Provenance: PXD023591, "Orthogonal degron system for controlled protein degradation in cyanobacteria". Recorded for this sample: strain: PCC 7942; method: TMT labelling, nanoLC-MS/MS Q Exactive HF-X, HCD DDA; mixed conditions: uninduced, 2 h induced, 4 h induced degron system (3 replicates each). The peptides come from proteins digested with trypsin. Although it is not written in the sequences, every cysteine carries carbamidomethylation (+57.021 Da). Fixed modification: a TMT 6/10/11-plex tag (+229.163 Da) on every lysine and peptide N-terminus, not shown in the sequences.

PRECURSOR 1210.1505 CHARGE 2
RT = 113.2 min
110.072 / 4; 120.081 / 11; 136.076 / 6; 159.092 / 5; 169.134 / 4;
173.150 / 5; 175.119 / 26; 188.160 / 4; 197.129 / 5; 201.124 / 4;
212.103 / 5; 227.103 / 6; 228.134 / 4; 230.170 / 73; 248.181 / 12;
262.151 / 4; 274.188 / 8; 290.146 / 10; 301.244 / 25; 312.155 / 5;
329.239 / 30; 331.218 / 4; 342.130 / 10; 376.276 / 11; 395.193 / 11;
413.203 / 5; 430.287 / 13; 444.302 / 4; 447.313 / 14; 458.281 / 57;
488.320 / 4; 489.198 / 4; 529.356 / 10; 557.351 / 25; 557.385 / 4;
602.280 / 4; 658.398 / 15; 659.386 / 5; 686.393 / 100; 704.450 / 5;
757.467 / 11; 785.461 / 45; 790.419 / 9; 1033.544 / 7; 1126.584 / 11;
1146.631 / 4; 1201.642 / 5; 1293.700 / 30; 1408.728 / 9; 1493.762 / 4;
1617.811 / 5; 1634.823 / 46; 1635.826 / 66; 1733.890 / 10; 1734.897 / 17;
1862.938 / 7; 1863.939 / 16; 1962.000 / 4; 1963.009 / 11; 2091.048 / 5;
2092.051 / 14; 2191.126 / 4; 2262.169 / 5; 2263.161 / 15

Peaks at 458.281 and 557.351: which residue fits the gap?
The gap is 99.070, which matches valine (V), residue mass 99.068.

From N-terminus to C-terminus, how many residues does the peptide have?
20 residues.

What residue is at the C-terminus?
Arginine, R.

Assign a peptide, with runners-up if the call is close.
VEVEVPEDFLGSVMGNLISR (confidence 0.99)

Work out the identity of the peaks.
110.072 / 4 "n/a"; 120.081 / 11 "imm F"; 136.076 / 6 "n/a"; 159.092 / 5 "n/a"; 169.134 / 4 "VP-CO internal";
173.150 / 5 "n/a"; 175.119 / 26 "y1"; 188.160 / 4 "n/a"; 197.129 / 5 "VP internal"; 201.124 / 4 "IS internal";
212.103 / 5 "n/a"; 227.103 / 6 "PE internal"; 228.134 / 4 "NL internal"; 230.170 / 73 "whole tag"; 248.181 / 12 "n/a";
262.151 / 4 "y2"; 274.188 / 8 "n/a"; 290.146 / 10 "n/a"; 301.244 / 25 "a1"; 312.155 / 5 "n/a";
329.239 / 30 "b1"; 331.218 / 4 "n/a"; 342.130 / 10 "PED internal"; 376.276 / 11 "n/a"; 395.193 / 11 "n/a";
413.203 / 5 "n/a"; 430.287 / 13 "a2"; 444.302 / 4 "n/a"; 447.313 / 14 "n/a"; 458.281 / 57 "b2";
488.320 / 4 "y4"; 489.198 / 4 "PEDF internal"; 529.356 / 10 "a3"; 557.351 / 25 "b3"; 557.385 / 4 "n/a";
602.280 / 4 "PEDFL internal"; 658.398 / 15 "a4"; 659.386 / 5 "y6"; 686.393 / 100 "b4"; 704.450 / 5 "n/a";
757.467 / 11 "a5"; 785.461 / 45 "b5"; 790.419 / 9 "y7"; 1033.544 / 7 "y10"; 1126.584 / 11 "b8";
1146.631 / 4 "y11"; 1201.642 / 5 "n/a"; 1293.700 / 30 "y12"; 1408.728 / 9 "y13"; 1493.762 / 4 "n/a";
1617.811 / 5 "n/a"; 1634.823 / 46 "y15"; 1635.826 / 66 "y15 iso1"; 1733.890 / 10 "y16"; 1734.897 / 17 "y16 iso1";
1862.938 / 7 "y17"; 1863.939 / 16 "y17 iso1"; 1962.000 / 4 "y18"; 1963.009 / 11 "n/a"; 2091.048 / 5 "y19";
2092.051 / 14 "n/a"; 2191.126 / 4 "n/a"; 2262.169 / 5 "n/a"; 2263.161 / 15 "n/a"

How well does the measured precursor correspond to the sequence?
The computed m/z is 1210.1407; the error is therefore +8.1 ppm.

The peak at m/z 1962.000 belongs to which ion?
The peak at m/z 1962.000 is the ion y18, which here means the last 18 residues (VEVPEDFLGSVMGNLISR), charge 1+.

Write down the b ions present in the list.
b1, b2, b3, b4, b5 and b8.